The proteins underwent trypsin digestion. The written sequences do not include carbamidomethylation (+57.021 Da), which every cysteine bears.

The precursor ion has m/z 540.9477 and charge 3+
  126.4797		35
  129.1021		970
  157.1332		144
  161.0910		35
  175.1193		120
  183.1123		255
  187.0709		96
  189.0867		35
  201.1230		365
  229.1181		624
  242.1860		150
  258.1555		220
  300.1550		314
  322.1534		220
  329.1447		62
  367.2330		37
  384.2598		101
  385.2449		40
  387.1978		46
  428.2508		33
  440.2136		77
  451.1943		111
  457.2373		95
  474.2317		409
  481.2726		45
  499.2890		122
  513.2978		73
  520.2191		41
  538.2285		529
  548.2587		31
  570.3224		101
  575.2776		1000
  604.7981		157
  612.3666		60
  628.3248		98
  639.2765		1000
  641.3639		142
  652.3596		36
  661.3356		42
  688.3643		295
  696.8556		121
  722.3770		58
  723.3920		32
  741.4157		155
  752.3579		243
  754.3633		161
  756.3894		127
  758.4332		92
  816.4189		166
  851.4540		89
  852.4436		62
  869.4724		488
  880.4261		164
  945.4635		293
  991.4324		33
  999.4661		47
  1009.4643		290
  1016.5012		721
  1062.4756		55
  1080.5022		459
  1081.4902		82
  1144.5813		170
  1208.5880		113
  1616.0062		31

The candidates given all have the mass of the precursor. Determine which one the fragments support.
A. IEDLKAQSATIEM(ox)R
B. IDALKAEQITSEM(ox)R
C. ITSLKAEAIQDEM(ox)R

Candidate B: IDALKAEQITSEM(ox)R. Match counts for b and y ions: 4 for A, 19 for B and 4 for C.

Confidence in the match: 0.99
Annotated peaks:
y1	175.1193
y2	322.1534
y3	451.1943
y4	538.2285
y5	639.2765
y6	752.3579
y7	880.4261
y8	1009.4643
y9	1080.5022
y10	1208.5880
y10++	604.7981
y11++	661.3356
y12++	696.8556
y13++	754.3633
b2	229.1181
b3	300.1550
b6	612.3666
b7	741.4157
b8	869.4724
y2-CH4SO	258.1555
y3-CH4SO	387.1978
y4-CH4SO	474.2317
y4-H2O	520.2191
y5-CH4SO	575.2776
y6-CH4SO	688.3643
y7-CH4SO	816.4189
y8-CH4SO	945.4635
y8-H2O	991.4324
y9-CH4SO	1016.5012
y9-H2O	1062.4756
y13-CH4SO++	722.3770
b7-H2O	723.3920
b8-H2O	851.4540
b8-NH3	852.4436
a2	201.1230
internal-TS-CO	161.0910
internal-DA	187.0709
internal-TS	189.0867
internal-LK	242.1860
internal-AEQ	329.1447
internal-ALKA	384.2598
internal-DALK	428.2508
internal-KAEQ	457.2373